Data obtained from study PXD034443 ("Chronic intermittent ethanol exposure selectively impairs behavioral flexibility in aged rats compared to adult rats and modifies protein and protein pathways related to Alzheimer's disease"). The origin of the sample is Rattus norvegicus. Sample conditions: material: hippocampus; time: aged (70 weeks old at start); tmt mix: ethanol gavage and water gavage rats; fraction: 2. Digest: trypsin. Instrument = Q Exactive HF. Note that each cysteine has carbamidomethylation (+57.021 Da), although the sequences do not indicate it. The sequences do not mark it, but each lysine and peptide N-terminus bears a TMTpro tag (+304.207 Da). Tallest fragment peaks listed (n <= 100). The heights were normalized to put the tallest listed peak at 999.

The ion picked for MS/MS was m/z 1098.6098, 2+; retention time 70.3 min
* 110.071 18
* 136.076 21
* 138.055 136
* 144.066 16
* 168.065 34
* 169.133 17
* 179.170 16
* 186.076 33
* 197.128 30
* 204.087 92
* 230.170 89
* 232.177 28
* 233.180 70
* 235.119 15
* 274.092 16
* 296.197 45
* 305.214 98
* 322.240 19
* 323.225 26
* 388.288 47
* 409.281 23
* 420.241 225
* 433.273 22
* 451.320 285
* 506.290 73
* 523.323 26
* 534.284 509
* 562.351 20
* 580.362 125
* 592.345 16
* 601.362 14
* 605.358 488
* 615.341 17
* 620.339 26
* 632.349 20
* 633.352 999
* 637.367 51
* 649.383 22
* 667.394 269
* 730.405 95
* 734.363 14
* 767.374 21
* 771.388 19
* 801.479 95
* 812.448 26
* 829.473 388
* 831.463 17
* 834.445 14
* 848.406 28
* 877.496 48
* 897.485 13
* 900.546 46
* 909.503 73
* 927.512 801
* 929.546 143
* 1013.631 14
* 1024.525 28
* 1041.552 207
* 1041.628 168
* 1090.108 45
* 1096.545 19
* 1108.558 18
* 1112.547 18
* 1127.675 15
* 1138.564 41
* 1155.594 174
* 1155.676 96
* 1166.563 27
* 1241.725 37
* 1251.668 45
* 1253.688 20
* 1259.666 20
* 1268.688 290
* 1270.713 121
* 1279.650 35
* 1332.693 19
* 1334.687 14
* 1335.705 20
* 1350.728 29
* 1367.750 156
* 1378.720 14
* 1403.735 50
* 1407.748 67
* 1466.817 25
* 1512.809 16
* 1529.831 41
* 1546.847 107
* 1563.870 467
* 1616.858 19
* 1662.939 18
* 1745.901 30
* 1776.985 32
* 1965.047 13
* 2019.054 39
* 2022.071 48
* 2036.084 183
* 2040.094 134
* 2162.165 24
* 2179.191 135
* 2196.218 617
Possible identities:
#1 DNVPVVLNNPYSEK (almost certain, 99%)
Formula: C86[13C]14H160N20[15N]4O30 | Monoisotopic mass: 2195.2083 Da | Share of listed intensity explained: 76% | Cleavages seen: 12 of 13 | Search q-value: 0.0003 | Neutral mass: 2195.205 Da | Residues whose order the peaks leave open: P10-Y11
Assigned peaks: 451.32 [y1]; 580.36 [y2]; 667.39 [y3]; 927.51 [y5]; 1041.55 [y6]; 1155.59 [y7]; 1268.69 [y8]; 1367.75 [y9]; 1466.82 [y10]; 1563.87 [y11]; 1662.94 [y12]; 1776.99 [y13]; 420.24 [b1]; 534.28 [b2]; 633.35 [b3]; 730.41 [b4]; 829.47 [b5]; 1041.63 [b7]; 1155.68 [b8]; 1529.83 [b11]; 1616.86 [b12]; 1745.90 [b13]; 562.35 [y2-18]; 649.38 [y3-18]; 909.50 [y5-18]; 1024.53 [y6-17]; 1138.56 [y7-17]; 1350.73 [y9-17]; 1546.85 [y11-17]; 615.34 [b3-18]; 812.45 [b5-17]; 1512.81 [b11-17]; 506.29 [a2]; 605.36 [a3]; 801.48 [a5]; 1013.63 [a7]; 1127.68 [a8]; 2196.22 [p]; 169.13 [internal VP-28]; 197.13 [internal VP]; 296.20 [internal VPV]; 409.28 [internal PVVL]; 523.32 [internal PVVLN]; 637.37 [internal PVVLNN]; 136.08 [imm Y]; 305.21 [intact tag]